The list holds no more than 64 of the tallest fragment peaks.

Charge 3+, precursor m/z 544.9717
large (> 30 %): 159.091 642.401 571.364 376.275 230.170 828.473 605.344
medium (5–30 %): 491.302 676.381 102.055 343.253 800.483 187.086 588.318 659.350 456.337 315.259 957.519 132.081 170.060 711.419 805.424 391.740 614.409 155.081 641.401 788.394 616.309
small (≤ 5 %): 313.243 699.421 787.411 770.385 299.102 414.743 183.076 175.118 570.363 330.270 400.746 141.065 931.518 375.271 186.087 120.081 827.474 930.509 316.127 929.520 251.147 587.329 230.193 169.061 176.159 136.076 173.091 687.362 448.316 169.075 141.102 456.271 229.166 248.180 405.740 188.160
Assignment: (+229.16)-ILDAWEANDK(+229.16)
Reliability: 0.99
PTMs: a TMT 6/10/11-plex tag on the N-terminus and a TMT 6/10/11-plex tag on K10
Elemental formula: C68[13C]8H119N15[15N]2O22
Intensity explained: 82%
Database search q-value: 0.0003
Protein: Protein phosphatase 6 regulatory subunit 2 (PPP6R2, A0A8V0XL34)
Residues whose order the peaks leave open: none
Peak annotations: 102.055 imm(E), 159.091 imm(W), 186.087 internal-AN, 230.170 tag ion, 315.259 a1+, 316.127 internal-WE, 343.253 b1+, 376.275 y1+, 456.337 b2+, 491.302 y2+, 571.364 b3+, 587.329 y3-H2O+, 588.318 y3-NH3+, 605.344 y3+, 614.409 a4+, 642.401 b4+, 659.350 y4-NH3+, 676.381 y4+, 787.411 y5-H2O+, 788.394 y5-NH3+, 800.483 a5+, 805.424 y5+, 828.473 b5+, 957.519 b6+

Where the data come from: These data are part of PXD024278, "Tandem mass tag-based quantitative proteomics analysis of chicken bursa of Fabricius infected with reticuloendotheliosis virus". Sample: Gallus gallus. Sample conditions: strain: specific-pathogen-free chicken; material: bursa of Fabricius; fraction: 8. The digest was prepared with trypsin. Fragment spectra were generated by HCD and measured on Q Exactive Plus.